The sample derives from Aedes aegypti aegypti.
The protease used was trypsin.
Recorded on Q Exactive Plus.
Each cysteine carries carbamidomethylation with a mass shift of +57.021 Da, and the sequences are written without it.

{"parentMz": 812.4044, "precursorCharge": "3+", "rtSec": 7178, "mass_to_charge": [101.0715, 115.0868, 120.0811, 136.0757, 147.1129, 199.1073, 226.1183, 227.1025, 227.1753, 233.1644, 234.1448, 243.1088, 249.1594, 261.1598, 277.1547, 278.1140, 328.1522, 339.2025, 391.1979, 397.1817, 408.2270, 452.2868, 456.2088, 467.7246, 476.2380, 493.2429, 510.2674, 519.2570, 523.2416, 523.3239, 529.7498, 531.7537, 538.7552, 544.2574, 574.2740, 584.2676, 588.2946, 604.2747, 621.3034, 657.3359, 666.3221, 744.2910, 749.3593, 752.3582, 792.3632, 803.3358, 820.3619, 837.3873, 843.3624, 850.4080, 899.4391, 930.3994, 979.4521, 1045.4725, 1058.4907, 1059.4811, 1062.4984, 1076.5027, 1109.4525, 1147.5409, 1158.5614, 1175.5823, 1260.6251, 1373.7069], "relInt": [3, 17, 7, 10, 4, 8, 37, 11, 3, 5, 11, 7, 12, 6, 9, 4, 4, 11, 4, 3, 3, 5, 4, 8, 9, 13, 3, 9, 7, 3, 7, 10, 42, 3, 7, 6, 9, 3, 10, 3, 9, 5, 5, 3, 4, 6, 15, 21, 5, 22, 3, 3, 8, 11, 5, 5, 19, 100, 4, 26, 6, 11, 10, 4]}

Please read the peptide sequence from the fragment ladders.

The 3+ precursor at m/z 812.4044 corresponds to a neutral mass of 2434.191 Da.

Take water plus a proton (19.018) as the start and read the y series from the C-terminus:
y1 147.1129: +128.0951 = K
y2 234.1448: +87.0319 = S
y4 493.2429: +259.0981 = tentatively C(+57.02) + V, or M + Q, order unknown
y5 621.3034: +128.0605 = Q
y6 749.3593: +128.0559 = Q
y7 850.4080: +101.0487 = T
y8 979.4521: +129.0441 = E
y9 1076.5027: +97.0506 = P
y10 1147.5409: +71.0382 = A
y11 1260.6251: +113.0842 = L/I
y12 1373.7069: +113.0818 = L/I
From the last y ion to the intact peptide (MH+): 1061.49 = a gap (residues unknown)

Start at 1.007 (a proton) and follow the b series from the N-terminus:
b2 277.1547: +276.1474 = tentatively L/I + Y, order unknown
b3 391.1979: +114.0432 = N
b4 519.2570: +128.0591 = Q
b5 666.3221: +147.0651 = F
b7 837.3873: +171.0652 = tentatively G + N, order unknown
b9 1062.4984: +225.1111 = tentatively P + Q, order unknown
b10 1175.5823: +113.0839 = L/I

Combined: <gap 276.1474>NQF<gap 171.0652><gap 225.1111>LLAPETQQ<gap 259.0981>SK. These steps give only the mass of each gap. Any L could be I.

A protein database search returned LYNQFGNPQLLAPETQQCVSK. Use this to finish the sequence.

Gap 276.1474 -> LY (276.147)
Gap 171.0652 -> GN (171.064)
Gap 225.1111 -> PQ (225.111)
Gap 259.0981 -> C[Carbamidomethyl]V (259.099)
The whole peptide comes to 2434.195 Da, against 2434.191 measured.

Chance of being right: 0.99
Peak annotations: 101.0715: immonium Q, 120.0811: immonium F, 136.0757: immonium Y, 147.1129: y1, 199.1073: int(PE-CO), 226.1183: int(PQ), 227.1025: int(PE), 227.1753: int(LL), 234.1448: y2, 243.1088: int(NQ), 249.1594: a2, 277.1547: b2, 278.1140: int(YN), 328.1522: int(PET), 339.2025: int(PQL), 391.1979: b3, 397.1817: int(GNPQ), 452.2868: int(PQLL), 456.2088: int(PETQ), 493.2429: y4, 519.2570: b4, 523.3239: int(PQLLA), 529.7498: y9-H2O^2, 538.7552: y9^2, 574.2740: y10^2, 584.2676: int(PETQQ), 604.2747: y5-NH3, 621.3034: y5, 666.3221: b5, 749.3593: y6, 820.3619: b7-NH3, 837.3873: b7, 850.4080: y7, 979.4521: y8, 1045.4725: b9-NH3, 1058.4907: y9-H2O, 1059.4811: y9-NH3, 1062.4984: b9, 1076.5027: y9, 1147.5409: y10, 1158.5614: b10-NH3, 1175.5823: b10, 1260.6251: y11, 1373.7069: y12